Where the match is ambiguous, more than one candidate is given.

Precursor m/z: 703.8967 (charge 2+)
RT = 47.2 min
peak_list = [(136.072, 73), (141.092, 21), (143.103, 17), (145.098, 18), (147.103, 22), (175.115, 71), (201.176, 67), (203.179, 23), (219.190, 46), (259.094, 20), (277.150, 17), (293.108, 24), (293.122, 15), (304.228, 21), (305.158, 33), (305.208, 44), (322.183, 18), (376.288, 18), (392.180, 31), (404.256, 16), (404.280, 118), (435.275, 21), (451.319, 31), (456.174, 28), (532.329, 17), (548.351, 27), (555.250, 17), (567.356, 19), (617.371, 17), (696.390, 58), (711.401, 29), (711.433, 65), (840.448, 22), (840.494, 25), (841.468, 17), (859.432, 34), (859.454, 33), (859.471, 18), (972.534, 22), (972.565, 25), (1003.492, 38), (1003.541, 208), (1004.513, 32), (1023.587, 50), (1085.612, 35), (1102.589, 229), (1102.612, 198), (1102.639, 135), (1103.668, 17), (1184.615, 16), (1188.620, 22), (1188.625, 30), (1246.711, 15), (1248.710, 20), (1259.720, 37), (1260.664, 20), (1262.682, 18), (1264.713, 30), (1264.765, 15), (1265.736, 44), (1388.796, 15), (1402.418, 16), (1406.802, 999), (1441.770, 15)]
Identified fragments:
ion	m/z
y2-NH3	305.158
y2	322.183
a1	376.288
b1	404.280
y3	435.275
y4	548.351
b3	696.390
y5	711.433
y6	840.448
b4	859.454
b5	972.534
y7	1003.541
b6	1085.612
precursor	1406.802
Peptide: [iTRAQ8plex]-VYEYILFR
How sure: 0.99
PTMs: an iTRAQ 8-plex tag on the N-terminus
Formula: C62[13C]7H103N14[15N]O16
Precursor mass error: -8.8 ppm
Explained intensity: 48%
Stretches of unproven order: F7-R8

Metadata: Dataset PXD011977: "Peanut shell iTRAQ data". Origin (species): Arachis hypogaea. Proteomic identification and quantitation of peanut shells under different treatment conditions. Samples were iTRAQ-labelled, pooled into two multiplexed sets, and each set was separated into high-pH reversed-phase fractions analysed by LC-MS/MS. Sample conditions: run type: fraction series; material: shell; extract: high-pH reversed-phase peptide fraction; itraq channels: mixed treatment conditions. Enzyme: trypsin. The experiment used TripleTOF 5600 as its mass spectrometer.